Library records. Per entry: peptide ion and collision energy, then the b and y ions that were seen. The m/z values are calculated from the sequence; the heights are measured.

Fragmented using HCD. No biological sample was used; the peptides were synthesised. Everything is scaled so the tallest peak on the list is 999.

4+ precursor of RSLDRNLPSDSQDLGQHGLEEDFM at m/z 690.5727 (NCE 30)
Ion at 150.058, int. 360 (y1)
Ion at 297.127, int. 100 (y2)
Ion at 428.243, int. 20 (b7(2+))
Ion at 472.251, int. 30 (b4)
Ion at 577.799, int. 160 (b10(2+))
Ion at 621.315, int. 30 (b11(2+))
Ion at 640.649, int. 50 (b17(3+))
Ion at 659.656, int. 140 (b18(3+))
Ion at 685.345, int. 30 (b12(2+))
Ion at 697.351, int. 100 (b19(3+))
Ion at 740.365, int. 180 (b20(3+))
Ion at 742.858, int. 200 (b13(2+))
Ion at 783.379, int. 110 (b21(3+))
Ion at 799.400, int. 40 (b14(2+))
Ion at 821.721, int. 999 (b22(3+))
Ion at 827.911, int. 20 (b15(2+))
Ion at 870.744, int. 110 (b23(3+))
Ion at 891.940, int. 90 (b16(2+))
Ion at 960.470, int. 40 (b17(2+))

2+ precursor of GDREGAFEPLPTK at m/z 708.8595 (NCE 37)
Ion at 147.113, int. 360 (y1)
Ion at 173.056, int. 20 (b2)
Ion at 248.160, int. 420 (y2)
Ion at 329.157, int. 70 (b3)
Ion at 345.213, int. 999 (y3)
Ion at 431.688, int. 50 (b8(2+))
Ion at 458.199, int. 40 (b4)
Ion at 458.297, int. 50 (y4)
Ion at 480.215, int. 70 (b9(2+))
Ion at 515.221, int. 30 (b5)
Ion at 555.350, int. 80 (y5)
Ion at 586.258, int. 90 (b6)
Ion at 622.835, int. 20 (y11(2+))
Ion at 733.326, int. 230 (b7)
Ion at 862.369, int. 869 (b8)
Ion at 959.422, int. 100 (b9)
Ion at 1072.506, int. 450 (b10)
Ion at 1270.606, int. 20 (b12)

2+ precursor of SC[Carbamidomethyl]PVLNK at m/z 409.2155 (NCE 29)
Ion at 147.113, int. 150 (y1)
Ion at 248.070, int. 350 (b2)
Ion at 261.156, int. 340 (y2)
Ion at 285.684, int. 120 (y5(2+))
Ion at 365.699, int. 20 (y6(2+))
Ion at 374.240, int. 410 (y3)
Ion at 473.308, int. 90 (y4)
Ion at 570.361, int. 999 (y5)

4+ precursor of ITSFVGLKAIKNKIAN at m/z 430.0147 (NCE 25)
Ion at 133.061, int. 80 (y1)
Ion at 204.098, int. 30 (y2)
Ion at 215.139, int. 170 (b2)
Ion at 280.164, int. 10 (y5(2+))
Ion at 333.882, int. 20 (y9(3+))
Ion at 344.211, int. 20 (y6(2+))
Ion at 423.606, int. 90 (y12(3+))
Ion at 436.272, int. 40 (y8(2+))
Ion at 445.277, int. 20 (y4)
Ion at 472.629, int. 220 (y13(3+))
Ion at 500.319, int. 60 (y9(2+))
Ion at 501.640, int. 679 (y14(3+))
Ion at 535.323, int. 999 (y15(3+))
Ion at 556.861, int. 60 (y10(2+))
Ion at 559.320, int. 80 (y5)
Ion at 585.372, int. 839 (y11(2+))
Ion at 634.906, int. 979 (y12(2+))
Ion at 687.415, int. 50 (y6)
Ion at 700.935, int. 30 (b13(2+))
Ion at 708.440, int. 679 (y13(2+))
Ion at 751.956, int. 160 (y14(2+))
Ion at 871.536, int. 40 (y8)
Ion at 917.545, int. 20 (b9)
Ion at 999.631, int. 20 (y9)

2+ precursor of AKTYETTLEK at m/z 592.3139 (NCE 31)
Ion at 147.113, int. 310 (y1)
Ion at 200.139, int. 629 (b2)
Ion at 276.155, int. 120 (y2)
Ion at 301.187, int. 140 (b3)
Ion at 389.239, int. 90 (y3)
Ion at 442.224, int. 20 (y7(2+))
Ion at 464.250, int. 20 (b4)
Ion at 490.287, int. 80 (y4)
Ion at 556.795, int. 300 (y9(2+))
Ion at 591.335, int. 170 (y5)
Ion at 593.293, int. 20 (b5)
Ion at 694.341, int. 30 (b6)
Ion at 720.377, int. 210 (y6)
Ion at 795.388, int. 30 (b7)
Ion at 883.441, int. 400 (y7)
Ion at 908.472, int. 30 (b8)
Ion at 984.488, int. 999 (y8)
Ion at 1037.515, int. 40 (b9)

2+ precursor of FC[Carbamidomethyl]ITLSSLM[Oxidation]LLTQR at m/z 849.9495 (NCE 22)
Ion at 175.119, int. 125 (y1)
Ion at 303.178, int. 146 (y2)
Ion at 308.106, int. 458 (b2)
Ion at 404.225, int. 791 (y3)
Ion at 421.190, int. 270 (b3)
Ion at 517.309, int. 187 (y4)
Ion at 522.238, int. 229 (b4)
Ion at 630.393, int. 187 (y5)
Ion at 635.322, int. 229 (b5)
Ion at 696.400, int. 62 (y12(2+))
Ion at 722.354, int. 83 (b6)
Ion at 777.429, int. 250 (y6)
Ion at 809.386, int. 21 (b7)
Ion at 890.513, int. 208 (y7)
Ion at 922.470, int. 62 (b8)
Ion at 977.545, int. 416 (y8)
Ion at 1064.577, int. 999 (y9)
Ion at 1069.506, int. 62 (b9)
Ion at 1177.661, int. 354 (y10)
Ion at 1182.590, int. 125 (b10)
Ion at 1278.709, int. 562 (y11)
Ion at 1295.674, int. 312 (b11)
Ion at 1391.793, int. 312 (y12)
Ion at 1396.721, int. 42 (b12)
Ion at 1524.780, int. 21 (b13)

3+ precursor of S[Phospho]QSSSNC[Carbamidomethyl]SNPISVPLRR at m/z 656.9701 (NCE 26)
Ion at 175.119, int. 20 (y1)
Ion at 271.182, int. 40 (y4(2+))
Ion at 296.064, int. 110 (b2)
Ion at 320.716, int. 20 (y5(2+))
Ion at 364.232, int. 40 (y6(2+))
Ion at 383.096, int. 60 (b3)
Ion at 469.301, int. 90 (y8(2+))
Ion at 526.322, int. 30 (y9(2+))
Ion at 541.357, int. 40 (y4)
Ion at 569.838, int. 130 (y10(2+))
Ion at 649.854, int. 180 (y11(2+))
Ion at 706.875, int. 250 (y12(2+))
Ion at 727.457, int. 40 (y6)
Ion at 750.391, int. 490 (y13(2+))
Ion at 793.907, int. 969 (y14(2+))
Ion at 837.423, int. 999 (y15(2+))

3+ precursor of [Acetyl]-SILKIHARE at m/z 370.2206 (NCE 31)
Ion at 256.632, int. 330 (y4(2+))
Ion at 304.162, int. 50 (y2)
Ion at 313.174, int. 200 (y5(2+))
Ion at 356.218, int. 50 (b3)
Ion at 375.199, int. 340 (y3)
Ion at 377.222, int. 729 (y6(2+))
Ion at 433.764, int. 999 (y7(2+))
Ion at 490.306, int. 140 (y8(2+))
Ion at 512.258, int. 599 (y4)
Ion at 625.342, int. 629 (y5)
Ion at 753.437, int. 180 (y6)
Ion at 866.521, int. 30 (y7)

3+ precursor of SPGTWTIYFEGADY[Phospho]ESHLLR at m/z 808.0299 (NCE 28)
Ion at 175.119, int. 290 (y1)
Ion at 185.092, int. 300 (b2)
Ion at 242.114, int. 120 (b3)
Ion at 288.203, int. 240 (y2)
Ion at 343.161, int. 200 (b4)
Ion at 556.742, int. 539 (y8(2+))
Ion at 592.261, int. 470 (y9(2+))
Ion at 620.772, int. 909 (y10(2+))
Ion at 625.378, int. 200 (y5)
Ion at 743.372, int. 200 (b7)
Ion at 758.827, int. 719 (y12(2+))
Ion at 840.359, int. 929 (y13(2+))
Ion at 896.901, int. 629 (y14(2+))
Ion at 947.425, int. 709 (y15(2+))
Ion at 997.450, int. 250 (y7)
Ion at 1040.464, int. 250 (y16(2+))
Ion at 1112.477, int. 639 (y8)
Ion at 1119.499, int. 170 (y18(2+))
Ion at 1183.514, int. 230 (y9)
Ion at 1240.536, int. 999 (y10)

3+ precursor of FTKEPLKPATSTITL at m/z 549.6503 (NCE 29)
Ion at 132.102, int. 519 (y1)
Ion at 233.150, int. 999 (y2)
Ion at 249.123, int. 120 (b2)
Ion at 346.234, int. 20 (y3)
Ion at 377.218, int. 120 (b3)
Ion at 506.261, int. 390 (b4)
Ion at 557.319, int. 50 (b10(2+))
Ion at 600.835, int. 50 (b11(2+))
Ion at 603.314, int. 30 (b5)
Ion at 651.359, int. 450 (b12(2+))
Ion at 707.901, int. 170 (b13(2+))
Ion at 716.398, int. 140 (b6)
Ion at 750.438, int. 20 (y14(2+))
Ion at 758.424, int. 80 (b14(2+))
Ion at 844.493, int. 130 (b7)
Ion at 1012.583, int. 30 (b9)
Ion at 1113.630, int. 20 (b10)
Ion at 1200.662, int. 20 (b11)
Ion at 1301.710, int. 80 (b12)

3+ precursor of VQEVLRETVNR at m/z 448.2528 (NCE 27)
Ion at 175.119, int. 20 (y1)
Ion at 228.134, int. 90 (b2)
Ion at 357.177, int. 10 (b3)
Ion at 387.714, int. 20 (y6(2+))
Ion at 388.230, int. 10 (y3)
Ion at 444.257, int. 50 (y7(2+))
Ion at 489.278, int. 10 (y4)
Ion at 493.791, int. 130 (y8(2+))
Ion at 558.312, int. 999 (y9(2+))
Ion at 618.321, int. 10 (y5)
Ion at 622.341, int. 599 (y10(2+))

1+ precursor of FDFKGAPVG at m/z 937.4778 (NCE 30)
Ion at 175.108, int. 10 (y2)
Ion at 263.103, int. 250 (b2)
Ion at 272.160, int. 230 (y3)
Ion at 343.198, int. 40 (y4)
Ion at 410.171, int. 120 (b3)
Ion at 528.314, int. 150 (y6)
Ion at 538.266, int. 70 (b4)
Ion at 595.287, int. 270 (b5)
Ion at 666.325, int. 999 (b6)
Ion at 675.382, int. 180 (y7)
Ion at 763.377, int. 40 (b7)
Ion at 790.409, int. 10 (y8)
Ion at 862.446, int. 100 (b8)